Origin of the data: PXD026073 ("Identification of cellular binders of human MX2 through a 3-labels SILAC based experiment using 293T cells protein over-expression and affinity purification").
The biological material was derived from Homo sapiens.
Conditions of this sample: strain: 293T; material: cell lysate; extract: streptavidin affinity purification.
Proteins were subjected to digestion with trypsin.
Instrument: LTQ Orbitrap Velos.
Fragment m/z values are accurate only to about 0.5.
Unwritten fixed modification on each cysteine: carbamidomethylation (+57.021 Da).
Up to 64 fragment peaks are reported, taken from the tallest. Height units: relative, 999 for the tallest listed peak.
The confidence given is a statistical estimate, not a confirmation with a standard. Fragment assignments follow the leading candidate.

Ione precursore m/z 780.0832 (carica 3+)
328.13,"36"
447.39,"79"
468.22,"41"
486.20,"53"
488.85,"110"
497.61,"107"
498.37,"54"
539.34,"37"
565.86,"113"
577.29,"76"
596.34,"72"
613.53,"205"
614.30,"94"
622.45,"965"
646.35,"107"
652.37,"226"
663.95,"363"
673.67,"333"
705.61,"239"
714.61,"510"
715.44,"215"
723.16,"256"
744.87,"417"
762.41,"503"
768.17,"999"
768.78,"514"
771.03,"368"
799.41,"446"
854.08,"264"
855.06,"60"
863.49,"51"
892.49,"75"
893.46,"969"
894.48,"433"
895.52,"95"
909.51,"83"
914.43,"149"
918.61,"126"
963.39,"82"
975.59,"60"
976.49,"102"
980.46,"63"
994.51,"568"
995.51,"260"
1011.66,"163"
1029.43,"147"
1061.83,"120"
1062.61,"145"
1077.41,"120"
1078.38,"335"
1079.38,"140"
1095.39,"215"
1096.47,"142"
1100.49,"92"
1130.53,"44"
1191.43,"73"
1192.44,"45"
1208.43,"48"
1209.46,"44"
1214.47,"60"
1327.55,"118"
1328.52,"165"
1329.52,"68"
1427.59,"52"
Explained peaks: 468.22 [y4] | 596.34 [y5] | 893.46 [y8] | 447.39 [y8^2+] | 994.51 [y9] | 1130.53 [y10] | 565.86 [y10^2+] | 622.45 [y11^2+] | 854.08 [y15^2+] | 918.61 [y16^2+] | 1011.66 [y17^2+] | 1061.83 [y18^2+] | 980.46 [b8] | 1095.39 [b9] | 1208.43 [b10] | 976.49 [y9-H2O] | 613.53 [y11-H2O^2+] | 909.51 [y16-H2O^2+] | 486.20 [b4-NH3] | 963.39 [b8-NH3] | 1077.41 [b9-H2O] | 1078.38 [b9-NH3] | 1191.43 [b10-NH3] | 663.95 [b11-H2O^2+] | 1427.59 [b12-H2O] | 894.48 [y8 M+1] | 995.51 [y9 M+1] | 1079.38 [b9-NH3 M+1] | 1096.47 [b9 M+1] | 1192.44 [b10-NH3 M+1] | 1209.46 [b10 M+1]
Likeliest peptide: QSTWEK[Label:13C(6)15N(2)]PDDLK[Label:13C(6)15N(2)]TPAEQLLSK[Label:13C(6)15N(2)], 99%
PTMs: a heavy SILAC label on K6, a heavy SILAC label on K11 and a heavy SILAC label on K20
Elemental formula: C84[13C]18H164N20[15N]6O35
Monoisotopic mass: 2337.2278 Da
Precursor error: -0.0 ppm
Bonds covered: 11 of 19
Protein: Pre-mRNA-processing factor 40 homolog A (PRPF40A, O75400)
Protein positions: 165-184
Species: Homo sapiens